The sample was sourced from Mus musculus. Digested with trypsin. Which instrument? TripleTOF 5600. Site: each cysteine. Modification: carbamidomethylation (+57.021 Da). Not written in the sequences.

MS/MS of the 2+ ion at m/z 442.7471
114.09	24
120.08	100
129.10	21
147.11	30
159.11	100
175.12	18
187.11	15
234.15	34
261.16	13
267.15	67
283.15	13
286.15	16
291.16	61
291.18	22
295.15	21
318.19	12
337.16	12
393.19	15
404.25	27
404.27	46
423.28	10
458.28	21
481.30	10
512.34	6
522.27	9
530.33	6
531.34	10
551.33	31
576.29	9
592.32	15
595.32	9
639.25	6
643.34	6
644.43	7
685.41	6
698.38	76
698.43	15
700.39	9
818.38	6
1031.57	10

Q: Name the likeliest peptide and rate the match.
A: SVFFIGSK
Estimated probability: 0.99

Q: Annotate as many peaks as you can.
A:
mz,ion
147.11,y1
234.15,y2
291.16,y3
404.25,y4
551.33,y5
698.38,y6
187.11,b2
129.10,y1-H2O
267.15,y5-H2O^2+
159.11,a2
295.15,int FF
120.08,F immonium